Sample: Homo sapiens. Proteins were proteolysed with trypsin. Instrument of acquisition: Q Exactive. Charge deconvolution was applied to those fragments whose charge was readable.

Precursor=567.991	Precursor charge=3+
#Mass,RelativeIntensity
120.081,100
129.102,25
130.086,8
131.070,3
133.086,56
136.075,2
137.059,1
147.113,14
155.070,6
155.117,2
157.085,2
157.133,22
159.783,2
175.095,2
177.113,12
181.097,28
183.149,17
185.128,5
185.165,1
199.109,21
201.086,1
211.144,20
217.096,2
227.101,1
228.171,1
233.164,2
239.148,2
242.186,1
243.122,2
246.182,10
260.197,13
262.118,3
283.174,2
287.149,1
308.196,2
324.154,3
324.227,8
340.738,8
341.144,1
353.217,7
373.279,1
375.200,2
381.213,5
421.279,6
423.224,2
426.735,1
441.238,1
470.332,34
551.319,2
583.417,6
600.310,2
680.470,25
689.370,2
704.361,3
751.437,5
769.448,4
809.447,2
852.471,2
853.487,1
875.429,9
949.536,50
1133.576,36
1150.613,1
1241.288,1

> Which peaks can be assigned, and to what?
m/z 120.081: Imm-F
m/z 470.332: y4
m/z 680.470: y6
m/z 129.102: y1-H2O
m/z 147.113: y1
m/z 260.197: y2
m/z 875.429: b8
m/z 324.227: LPL internal
m/z 340.738: y6²⁺
m/z 130.086: y1-NH3
m/z 421.279: PLPL internal
m/z 583.417: y5
m/z 262.118: b2
m/z 600.310: b5-H2O
m/z 308.196: PLP internal
m/z 242.186: y2-H2O
m/z 373.279: y3

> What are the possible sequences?
FNDKLAEGFPLPLLK - very strong

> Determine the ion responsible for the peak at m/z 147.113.
The ion y1 gives the peak at m/z 147.113; it corresponds to the last residue (K), charge 1+.